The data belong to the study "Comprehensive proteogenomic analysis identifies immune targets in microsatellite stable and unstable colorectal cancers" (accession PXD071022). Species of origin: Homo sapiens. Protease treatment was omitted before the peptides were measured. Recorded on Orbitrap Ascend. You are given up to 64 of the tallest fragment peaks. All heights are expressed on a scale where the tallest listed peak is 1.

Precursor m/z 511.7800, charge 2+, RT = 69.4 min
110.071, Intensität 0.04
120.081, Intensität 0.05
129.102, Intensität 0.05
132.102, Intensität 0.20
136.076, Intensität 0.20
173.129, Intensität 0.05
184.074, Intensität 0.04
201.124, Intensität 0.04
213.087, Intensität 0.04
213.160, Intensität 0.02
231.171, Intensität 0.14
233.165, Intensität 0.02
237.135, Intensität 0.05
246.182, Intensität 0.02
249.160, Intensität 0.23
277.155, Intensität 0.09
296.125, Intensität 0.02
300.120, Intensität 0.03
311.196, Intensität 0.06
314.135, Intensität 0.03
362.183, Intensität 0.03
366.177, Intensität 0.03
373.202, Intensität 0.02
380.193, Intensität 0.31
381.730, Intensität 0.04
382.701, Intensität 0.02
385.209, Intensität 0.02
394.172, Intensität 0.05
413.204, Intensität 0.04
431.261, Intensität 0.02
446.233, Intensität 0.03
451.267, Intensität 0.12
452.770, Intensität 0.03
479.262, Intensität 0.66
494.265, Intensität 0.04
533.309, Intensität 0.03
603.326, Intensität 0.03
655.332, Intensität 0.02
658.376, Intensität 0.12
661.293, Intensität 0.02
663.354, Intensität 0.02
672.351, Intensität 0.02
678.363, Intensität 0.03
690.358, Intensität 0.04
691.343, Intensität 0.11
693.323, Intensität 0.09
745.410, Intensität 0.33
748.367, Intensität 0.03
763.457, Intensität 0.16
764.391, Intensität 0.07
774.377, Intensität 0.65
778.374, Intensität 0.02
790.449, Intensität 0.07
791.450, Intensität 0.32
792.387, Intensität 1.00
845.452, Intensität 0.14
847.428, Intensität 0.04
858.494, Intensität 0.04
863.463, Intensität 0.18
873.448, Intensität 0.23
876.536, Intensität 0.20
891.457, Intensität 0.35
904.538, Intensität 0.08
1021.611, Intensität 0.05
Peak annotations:
132.102 y1
231.171 y2
380.193 b3
479.262 b4
691.343 b6
792.387 b7
891.457 b8
446.233 b8++
213.160 y2-H2O
362.183 b3-H2O
774.377 b7-H2O
873.448 b8-H2O
451.267 a4
764.391 a7
863.463 a8
173.129 internal TV-CO
201.124 internal TV
213.087 internal PD
237.135 internal HV
296.125 internal PDT-H2O
314.135 internal PDT
366.177 internal EHV
413.204 internal VPDT
110.071 imm(H)
Interpretation: LEHVPDTVL
Certainty: firm, 99%
Modified residues: none; Calculated mass: 1021.5444 Da; Bonds covered: 5 of 8; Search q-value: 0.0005; Source protein: F-box/WD repeat-containing protein 8 (FBXW8, Q8N3Y1); Protein positions: 205-213; Organism: Homo sapiens; Neutral mass: 1021.545 Da; Residues whose order the peaks leave open: L1-H3, P5-D6